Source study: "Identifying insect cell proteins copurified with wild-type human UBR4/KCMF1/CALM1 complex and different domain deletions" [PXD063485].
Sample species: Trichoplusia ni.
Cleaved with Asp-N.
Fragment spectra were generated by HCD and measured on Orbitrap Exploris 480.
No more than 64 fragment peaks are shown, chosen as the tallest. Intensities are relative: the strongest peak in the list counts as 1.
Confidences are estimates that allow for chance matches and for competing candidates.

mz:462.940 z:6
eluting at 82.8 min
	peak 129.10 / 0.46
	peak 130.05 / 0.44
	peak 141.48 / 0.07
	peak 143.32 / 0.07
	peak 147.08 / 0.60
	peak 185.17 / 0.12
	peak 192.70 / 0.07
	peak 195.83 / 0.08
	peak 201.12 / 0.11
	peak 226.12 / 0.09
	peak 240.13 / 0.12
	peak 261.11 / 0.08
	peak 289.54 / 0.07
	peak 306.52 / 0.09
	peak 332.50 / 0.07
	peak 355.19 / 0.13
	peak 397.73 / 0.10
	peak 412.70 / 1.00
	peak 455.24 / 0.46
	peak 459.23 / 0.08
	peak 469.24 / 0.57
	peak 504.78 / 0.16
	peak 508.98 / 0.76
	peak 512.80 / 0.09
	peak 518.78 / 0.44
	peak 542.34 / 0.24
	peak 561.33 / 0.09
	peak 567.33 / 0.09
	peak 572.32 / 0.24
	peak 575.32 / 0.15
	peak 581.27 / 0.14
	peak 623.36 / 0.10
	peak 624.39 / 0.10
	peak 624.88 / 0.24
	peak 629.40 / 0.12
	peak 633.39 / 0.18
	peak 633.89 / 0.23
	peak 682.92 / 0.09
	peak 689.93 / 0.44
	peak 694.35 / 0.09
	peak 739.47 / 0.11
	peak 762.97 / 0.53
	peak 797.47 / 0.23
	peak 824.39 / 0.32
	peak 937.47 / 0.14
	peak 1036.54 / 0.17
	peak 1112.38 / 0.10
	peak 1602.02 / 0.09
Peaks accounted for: y1 at 147.08 | y5 at 629.40 | y14^2 at 762.97 | y14^3 at 508.98 | b6^2 at 355.19 | b7 at 824.39 | b7^2 at 412.70 | b8 at 937.47 | b8^2 at 469.24 | b9 at 1036.54 | b9^2 at 518.78 | b10^2 at 575.32 | y1-NH3 at 130.05 | b2-H2O at 226.12
Sequence: DKSQIHDIVLVGGSTRIPKVQKLLQ
Assignment confidence: 90%
Elemental formula: C123H214N36O36
Calculated mass: 2771.6021 Da
Explained intensity: 52%
Cleavages seen: 8 of 24
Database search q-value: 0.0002
Precursor neutral mass: 2771.596 Da
Stretches of unproven order: D1-H6, G12-V20, Q21-L24